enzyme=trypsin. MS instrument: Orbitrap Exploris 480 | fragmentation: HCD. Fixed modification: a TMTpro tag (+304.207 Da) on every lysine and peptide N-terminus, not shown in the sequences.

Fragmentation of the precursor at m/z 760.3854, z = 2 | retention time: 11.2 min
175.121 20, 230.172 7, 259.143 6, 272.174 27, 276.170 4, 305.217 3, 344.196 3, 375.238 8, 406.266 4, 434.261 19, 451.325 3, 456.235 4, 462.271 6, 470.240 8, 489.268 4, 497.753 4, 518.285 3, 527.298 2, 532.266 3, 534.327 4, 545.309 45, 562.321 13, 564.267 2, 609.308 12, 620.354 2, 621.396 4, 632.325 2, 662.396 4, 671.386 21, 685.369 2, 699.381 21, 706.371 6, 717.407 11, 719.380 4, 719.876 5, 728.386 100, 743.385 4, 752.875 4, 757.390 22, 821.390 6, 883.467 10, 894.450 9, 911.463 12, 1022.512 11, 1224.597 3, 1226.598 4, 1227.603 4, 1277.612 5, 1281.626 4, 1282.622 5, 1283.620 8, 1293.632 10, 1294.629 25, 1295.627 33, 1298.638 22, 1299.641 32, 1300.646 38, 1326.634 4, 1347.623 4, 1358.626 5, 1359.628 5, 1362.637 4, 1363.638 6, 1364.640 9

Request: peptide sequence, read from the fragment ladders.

With m/z 760.3854 and charge 2+, the precursor has a neutral mass of 1518.756 Da.

Series: y; read from: C-terminus; start: water plus a proton (19.018):
y1 175.121: +156.103 = R
y2 276.170: +101.049 = T
y3 375.238: +99.068 = V
y4 462.271: +87.033 = S
y5 609.308: +147.037 = M(+15.99)
y7 821.390: +212.082 = a mass that would fit D + P
From the last y ion up to MH+: 698.37 = a stretch of undetermined residues

The b ions, taken from the N-terminus, build up from a proton (1.007):
b1 434.261: +433.254 = E with the terminal +304.21
b2 562.321: +128.060 = Q
b3 699.381: +137.060 = H
b5 911.463: +212.082 = a mass that would fit D + P

Putting the steps together: EQH[gap 212.082]M(ox)SVTR. This is not a full sequence.

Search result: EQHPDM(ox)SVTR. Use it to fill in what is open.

- PD: calculated 212.080, observed 212.082
Total: 1518.742 Da calculated, 1518.756 Da from the precursor.

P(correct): 0.99
Peak identities: 175.12 -> y1 | 259.14 -> y2-NH3 | 276.17 -> y2 | 305.22 -> tag ion | 375.24 -> y3 | 406.27 -> a1 | 434.26 -> b1 | 456.24 -> b5 2+ | 462.27 -> y4 | 534.33 -> a2 | 545.31 -> y5-CH4SO | 562.32 -> b2 | 564.27 -> b7-H2O 2+ | 609.31 -> y5 | 671.39 -> a3 | 699.38 -> b3 | 728.39 -> prec-CH4SO 2+ | 757.39 -> y7-CH4SO | 821.39 -> y7 | 883.47 -> a5 | 894.45 -> y8-CH4SO | 911.46 -> b5 | 1022.51 -> y9-CH4SO | 1226.60 -> b8-H2O | 1227.60 -> b8-H2O iso1